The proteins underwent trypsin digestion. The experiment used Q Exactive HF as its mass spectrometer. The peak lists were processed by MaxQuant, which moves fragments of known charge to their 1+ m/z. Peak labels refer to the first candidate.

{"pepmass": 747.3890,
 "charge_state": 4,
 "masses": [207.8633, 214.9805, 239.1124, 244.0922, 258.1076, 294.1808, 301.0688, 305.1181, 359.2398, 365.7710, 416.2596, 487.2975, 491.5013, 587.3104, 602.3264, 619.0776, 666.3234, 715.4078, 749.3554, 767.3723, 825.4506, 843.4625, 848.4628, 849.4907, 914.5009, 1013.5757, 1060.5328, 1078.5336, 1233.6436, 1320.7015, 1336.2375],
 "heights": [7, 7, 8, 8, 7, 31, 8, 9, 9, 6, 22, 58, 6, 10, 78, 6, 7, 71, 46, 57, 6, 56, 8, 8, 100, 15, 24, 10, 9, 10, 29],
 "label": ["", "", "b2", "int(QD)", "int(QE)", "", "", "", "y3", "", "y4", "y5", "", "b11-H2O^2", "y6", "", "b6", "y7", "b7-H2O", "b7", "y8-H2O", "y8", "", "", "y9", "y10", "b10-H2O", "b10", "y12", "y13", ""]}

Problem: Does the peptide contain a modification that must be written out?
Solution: The answer is no.

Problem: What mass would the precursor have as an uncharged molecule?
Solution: 2985.527 Da, where the mass equals 4 times (m/z − 1.00728).

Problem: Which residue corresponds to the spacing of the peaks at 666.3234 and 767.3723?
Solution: With a residue mass of 101.0477, threonine (T) matches the gap of 101.0489.

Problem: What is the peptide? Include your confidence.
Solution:
* THLQDATPLTLAQEFSGYVAQLDAGIAR	high

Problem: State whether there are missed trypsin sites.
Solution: Count: 0.

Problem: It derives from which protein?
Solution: fumarate hydratase (BJF96_g5367, A0A2J8D115), residues 231 to 258.

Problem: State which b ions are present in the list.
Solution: b2, b6, b7 and b10.

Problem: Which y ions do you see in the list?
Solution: y3, y4, y5, y6, y7, y8, y9, y10, y12 and y13.